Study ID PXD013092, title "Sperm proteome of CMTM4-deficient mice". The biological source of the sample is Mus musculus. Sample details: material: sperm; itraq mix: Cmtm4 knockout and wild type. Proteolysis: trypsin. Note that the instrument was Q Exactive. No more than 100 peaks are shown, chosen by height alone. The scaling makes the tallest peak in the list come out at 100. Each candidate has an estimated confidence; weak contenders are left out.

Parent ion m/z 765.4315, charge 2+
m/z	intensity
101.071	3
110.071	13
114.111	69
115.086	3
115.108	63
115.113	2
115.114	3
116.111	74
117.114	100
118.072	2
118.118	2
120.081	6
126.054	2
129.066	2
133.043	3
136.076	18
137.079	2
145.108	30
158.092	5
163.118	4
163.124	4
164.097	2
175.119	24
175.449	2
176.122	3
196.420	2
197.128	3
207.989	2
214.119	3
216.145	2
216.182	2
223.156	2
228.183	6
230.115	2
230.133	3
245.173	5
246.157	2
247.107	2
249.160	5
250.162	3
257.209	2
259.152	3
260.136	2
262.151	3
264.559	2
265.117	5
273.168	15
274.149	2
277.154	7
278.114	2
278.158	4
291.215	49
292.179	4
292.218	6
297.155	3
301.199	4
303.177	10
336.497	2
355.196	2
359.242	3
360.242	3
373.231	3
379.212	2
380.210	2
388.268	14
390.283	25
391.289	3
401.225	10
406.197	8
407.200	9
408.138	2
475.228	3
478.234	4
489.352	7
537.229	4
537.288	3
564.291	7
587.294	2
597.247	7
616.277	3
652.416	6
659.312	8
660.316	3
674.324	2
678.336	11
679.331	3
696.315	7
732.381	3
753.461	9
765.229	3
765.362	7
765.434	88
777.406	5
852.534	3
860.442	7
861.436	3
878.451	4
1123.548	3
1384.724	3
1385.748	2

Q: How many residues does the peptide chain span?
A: The peptide is 10 residues long.

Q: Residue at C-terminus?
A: K, that is, lysine.

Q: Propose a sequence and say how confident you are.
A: (+144.10)-QQYNVTYVVK(+144.10), 99%

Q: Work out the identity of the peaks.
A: 101.071 = imm(Q), 114.111 = reporter ion, 115.108 = reporter ion, 115.113 = reporter ion, 115.114 = reporter ion, 116.111 = reporter ion, 117.114 = reporter ion, 118.118 = reporter ion M+1, 136.076 = imm(Y), 137.079 = imm(Y) M+1, 145.108 = cleaved tag, 245.173 = a1, 273.168 = b1, 291.215 = y1, 292.218 = y1 M+1, 373.231 = a2, 390.283 = y2, 391.289 = y2 M+1, 401.225 = b2, 489.352 = y3, 564.291 = b3, 652.416 = y4, 678.336 = b4, 753.461 = y5, 765.434 = precursor^2+, 777.406 = b5, 852.534 = y6, 860.442 = b6-18, 878.451 = b6, 1123.548 = b8-17

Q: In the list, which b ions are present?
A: b1, b2, b3, b4, b5 and b6.

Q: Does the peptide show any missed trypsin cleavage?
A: None.